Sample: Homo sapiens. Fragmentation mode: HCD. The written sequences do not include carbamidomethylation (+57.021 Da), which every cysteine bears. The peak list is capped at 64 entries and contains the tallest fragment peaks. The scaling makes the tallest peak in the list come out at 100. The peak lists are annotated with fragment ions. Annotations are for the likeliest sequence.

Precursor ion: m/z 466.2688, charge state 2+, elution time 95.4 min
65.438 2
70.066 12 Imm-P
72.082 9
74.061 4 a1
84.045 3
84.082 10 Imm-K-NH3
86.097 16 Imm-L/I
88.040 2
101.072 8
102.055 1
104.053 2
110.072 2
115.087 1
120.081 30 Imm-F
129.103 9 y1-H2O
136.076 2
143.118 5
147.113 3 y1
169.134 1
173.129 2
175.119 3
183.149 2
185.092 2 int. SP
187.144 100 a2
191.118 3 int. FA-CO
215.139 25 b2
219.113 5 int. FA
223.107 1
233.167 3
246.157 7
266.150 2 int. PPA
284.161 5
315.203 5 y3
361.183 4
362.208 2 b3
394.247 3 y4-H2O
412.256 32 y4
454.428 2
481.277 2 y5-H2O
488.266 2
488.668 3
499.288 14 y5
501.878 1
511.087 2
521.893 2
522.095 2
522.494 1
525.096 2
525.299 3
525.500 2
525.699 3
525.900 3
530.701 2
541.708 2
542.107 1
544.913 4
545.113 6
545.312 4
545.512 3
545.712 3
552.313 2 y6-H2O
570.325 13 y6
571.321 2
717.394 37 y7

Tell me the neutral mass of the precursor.
930.523 Da; that is (m/z − 1.00728) times 2.

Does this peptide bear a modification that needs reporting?
No modifications to list.

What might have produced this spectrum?
1. TLFASPPAK (prob. 0.99)

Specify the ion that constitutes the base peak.
m/z 187.144 corresponds to a2, i.e. the first 2 residues (TL), charge 1+, minus CO.

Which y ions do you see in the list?
y1, y3, y4, y5, y6 and y7.

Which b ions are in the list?
b2 and b3.

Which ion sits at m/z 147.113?
Ion y1 is the peak at m/z 147.113: the last residue (K), charge 1+.